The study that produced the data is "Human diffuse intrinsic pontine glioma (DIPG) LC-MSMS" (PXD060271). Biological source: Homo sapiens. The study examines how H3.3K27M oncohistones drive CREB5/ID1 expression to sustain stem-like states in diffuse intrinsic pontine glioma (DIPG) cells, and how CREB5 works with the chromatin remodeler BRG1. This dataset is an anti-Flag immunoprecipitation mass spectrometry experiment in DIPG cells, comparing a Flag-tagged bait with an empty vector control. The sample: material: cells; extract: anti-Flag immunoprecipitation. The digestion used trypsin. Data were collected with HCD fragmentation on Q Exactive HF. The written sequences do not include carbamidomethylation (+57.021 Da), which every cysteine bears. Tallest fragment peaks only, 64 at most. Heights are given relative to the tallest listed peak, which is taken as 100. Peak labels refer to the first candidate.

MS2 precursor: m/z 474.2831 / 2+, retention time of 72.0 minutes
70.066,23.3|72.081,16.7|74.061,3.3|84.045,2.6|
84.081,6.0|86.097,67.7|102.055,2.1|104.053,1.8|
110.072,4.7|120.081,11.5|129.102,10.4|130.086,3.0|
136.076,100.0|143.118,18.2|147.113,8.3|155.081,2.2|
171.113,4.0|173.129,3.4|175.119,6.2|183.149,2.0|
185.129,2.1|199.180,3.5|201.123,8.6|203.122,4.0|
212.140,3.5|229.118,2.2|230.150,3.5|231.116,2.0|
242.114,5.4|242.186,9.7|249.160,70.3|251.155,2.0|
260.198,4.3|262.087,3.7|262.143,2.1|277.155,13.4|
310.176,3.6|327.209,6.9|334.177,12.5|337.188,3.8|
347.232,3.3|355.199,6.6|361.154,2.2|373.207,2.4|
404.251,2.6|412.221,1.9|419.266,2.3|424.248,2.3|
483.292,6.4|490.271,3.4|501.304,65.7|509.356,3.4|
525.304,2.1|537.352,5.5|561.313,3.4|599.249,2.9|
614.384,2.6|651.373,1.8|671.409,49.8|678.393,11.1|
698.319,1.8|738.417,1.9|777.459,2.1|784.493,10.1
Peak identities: 70.07 is immonium P | 84.08 is immonium K-17 | 86.10 is immonium L/I | 129.10 is y(1)-18 | 130.09 is y(1)-17 | 136.08 is immonium Y | 143.12 is int(LG-28) | 147.11 is y(1) | 155.08 is int(PG) | 171.11 is int(LG) | 173.13 is int(SL-28) | 201.12 is int(SL) | 242.11 is int(PGS) | 242.19 is y(2)-18 | 249.16 is a(2) | 251.16 is y(5)^2 | 260.20 is y(2) | 277.16 is b(2) | 334.18 is b(3) | 347.23 is y(3) | 355.20 is int(LPGS) | 404.25 is y(4) | 483.29 is y(5)-18 | 501.30 is y(5) | 614.38 is y(6) | 671.41 is y(7) | 784.49 is y(8)
ID: YLGLPGSLK
Posterior probability: 0.99
Runners-up: nothing close
Modified residues: none
Monoisotopic mass: 946.5488 Da
Error: +3.0 ppm
Matched intensity: 78%
Protein: Mannosyl-oligosaccharide glucosidase (MOGS, Q13724)
Species: Homo sapiens
Observed mass: 946.552 Da
Order taken from the database: none